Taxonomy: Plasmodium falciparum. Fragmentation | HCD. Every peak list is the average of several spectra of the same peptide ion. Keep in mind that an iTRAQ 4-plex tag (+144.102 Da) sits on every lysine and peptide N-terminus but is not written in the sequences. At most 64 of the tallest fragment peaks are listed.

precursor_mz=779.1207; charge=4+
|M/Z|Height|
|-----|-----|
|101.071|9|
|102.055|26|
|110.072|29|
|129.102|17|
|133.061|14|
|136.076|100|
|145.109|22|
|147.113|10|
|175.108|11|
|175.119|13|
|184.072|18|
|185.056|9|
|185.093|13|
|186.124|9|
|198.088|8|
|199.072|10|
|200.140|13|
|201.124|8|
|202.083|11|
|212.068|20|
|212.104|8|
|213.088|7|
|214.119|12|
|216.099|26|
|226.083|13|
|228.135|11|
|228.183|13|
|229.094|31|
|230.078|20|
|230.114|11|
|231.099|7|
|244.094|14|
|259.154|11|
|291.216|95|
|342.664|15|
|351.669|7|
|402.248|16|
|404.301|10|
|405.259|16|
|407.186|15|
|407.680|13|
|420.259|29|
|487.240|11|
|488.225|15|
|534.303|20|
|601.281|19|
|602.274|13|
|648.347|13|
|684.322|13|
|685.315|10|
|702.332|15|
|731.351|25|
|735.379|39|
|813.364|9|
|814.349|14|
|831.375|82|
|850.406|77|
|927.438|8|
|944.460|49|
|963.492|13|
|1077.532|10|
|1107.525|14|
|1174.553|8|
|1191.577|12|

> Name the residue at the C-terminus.
Lysine (K).

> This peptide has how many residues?
Peptide length = 25 residues.

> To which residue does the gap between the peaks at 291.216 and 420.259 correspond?
A gap of 129.043 fits glutamate (E), residue mass 129.043.

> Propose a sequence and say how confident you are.
NNNNTEIYGTTQNTNVNNIDSNNEK
Match confidence: firm

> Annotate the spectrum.
291.22 → y1 +K
420.26 → y2 +E
534.30 → y3 +N
648.35 → y4 +N
735.38 → y5 +S
850.41 → y6 +D
963.49 → y7 +I
1077.53 → y8 +N
1191.58 → y9 +N
259.15 → b1 +N
487.24 → b3 +NN
601.28 → b4 +N
702.33 → b5 +T
831.38 → b6 +E
944.46 → b7 +I
1107.53 → b8 +Y
402.25 → y2-H2O
1174.55 → y9-NH3
684.32 → b5-H2O
813.36 → b6-H2O
814.35 → b6-NH3
927.44 → b7-NH3
184.07 → internal SN-H2O
186.12 → internal NV-CO
198.09 → internal NT-H2O
200.14 → internal NI-CO
202.08 → internal SN
212.10 → internal TQ-H2O
213.09 → internal TE-H2O
214.12 → internal NV
216.10 → internal NT
226.08 → internal NE-H2O
228.14 → internal NI
229.09 → internal NN
230.11 → internal TQ
231.10 → internal TE
244.09 → internal NE
101.07 → imm Q
102.06 → imm E
136.08 → imm Y
145.11 → cleaved tag
602.27 → b4 isotope
685.32 → b5-H2O isotope

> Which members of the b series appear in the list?
b1, b3, b4, b5, b6, b7 and b8.

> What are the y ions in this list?
y1, y2, y3, y4, y5, y6, y7, y8 and y9.

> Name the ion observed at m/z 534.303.
m/z 534.303: y3, the last 3 residues (NEK), charge 1+.